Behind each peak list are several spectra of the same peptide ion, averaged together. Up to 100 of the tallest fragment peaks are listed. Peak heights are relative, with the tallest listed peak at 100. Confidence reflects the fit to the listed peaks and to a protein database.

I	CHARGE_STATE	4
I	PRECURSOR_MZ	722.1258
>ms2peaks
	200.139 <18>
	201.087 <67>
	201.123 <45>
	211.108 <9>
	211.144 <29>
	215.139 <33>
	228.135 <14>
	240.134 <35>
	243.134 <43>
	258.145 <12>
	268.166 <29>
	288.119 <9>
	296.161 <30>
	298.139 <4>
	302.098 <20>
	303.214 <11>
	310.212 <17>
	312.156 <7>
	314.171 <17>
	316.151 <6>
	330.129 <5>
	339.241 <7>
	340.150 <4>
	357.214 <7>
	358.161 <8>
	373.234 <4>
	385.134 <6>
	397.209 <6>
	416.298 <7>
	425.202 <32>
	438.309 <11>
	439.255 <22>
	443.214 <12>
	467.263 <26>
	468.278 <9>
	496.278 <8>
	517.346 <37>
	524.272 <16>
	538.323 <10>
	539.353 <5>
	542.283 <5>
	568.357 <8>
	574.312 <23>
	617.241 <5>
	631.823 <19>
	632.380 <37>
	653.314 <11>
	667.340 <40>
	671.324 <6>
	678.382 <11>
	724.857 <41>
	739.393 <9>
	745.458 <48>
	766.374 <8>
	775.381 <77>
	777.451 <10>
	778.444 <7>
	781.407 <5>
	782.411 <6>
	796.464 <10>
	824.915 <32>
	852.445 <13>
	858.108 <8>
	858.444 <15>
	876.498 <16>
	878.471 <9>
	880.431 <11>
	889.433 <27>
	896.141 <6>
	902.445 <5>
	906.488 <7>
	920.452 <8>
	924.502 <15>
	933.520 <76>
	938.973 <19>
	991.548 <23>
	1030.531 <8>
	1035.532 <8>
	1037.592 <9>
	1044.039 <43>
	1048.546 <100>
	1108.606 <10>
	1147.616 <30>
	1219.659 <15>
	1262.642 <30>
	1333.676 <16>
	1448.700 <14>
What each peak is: 303.214 -> y2; 416.298 -> y3; 517.346 -> y4; 632.380 -> y5; 745.458 -> y6; 373.234 -> y6^2; 876.498 -> y7; 933.520 -> y8; 467.263 -> y8^2; 1048.546 -> y9; 1147.616 -> y10; 574.312 -> y10^2; 1262.642 -> y11; 631.823 -> y11^2; 1333.676 -> y12; 667.340 -> y12^2; 1448.700 -> y13; 724.857 -> y13^2; 775.381 -> y14^2; 824.915 -> y15^2; 889.433 -> y16^2; 938.973 -> y17^2; 1044.039 -> y19^2; 858.108 -> y23^3; 201.087 -> b2; 314.171 -> b3; 443.214 -> b4; 542.283 -> b5; 671.324 -> b6; 200.139 -> y3-NH3^2; 1030.531 -> y9-H2O; 766.374 -> y14-H2O^2; 880.431 -> y16-H2O^2; 1035.532 -> y19-NH3^2; 296.161 -> b3-H2O; 425.202 -> b4-H2O; 524.272 -> b5-H2O; 653.314 -> b6-H2O; 781.407 -> b7-H2O; 878.471 -> b8-H2O; 991.548 -> b9-H2O; 496.278 -> b9-H2O^2; 1219.659 -> b11-H2O; 201.123 -> int. VT; 211.144 -> int. PI; 215.139 -> int. TL; 240.134 -> int. EK-H2O; 243.134 -> int. IE; 258.145 -> int. EK; 288.119 -> int. TDA; 298.139 -> int. VTD-H2O; 302.098 -> int. DAD; 310.212 -> int. PIV; 316.151 -> int. VTD; 330.129 -> int. DVD; 339.241 -> int. KPI; 340.150 -> int. EVE-H2O; 357.214 -> int. VEK; 358.161 -> int. EVE; 438.309 -> int. KPIV; 439.255 -> int. PIVE; 468.278 -> int. EKPI; 538.323 -> int. PIVEV; 858.444 -> y23^3 13C
Peptide: EAIEVEKPIVEVTDADVDGMLDTLRK, 99%
Modifications: none; Molecular formula: C124H209N31O45S; Protein match: Trigger factor (tig, P0A850); Protein positions: 121-146

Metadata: Sample organism: Escherichia coli. Precursors were fragmented using HCD.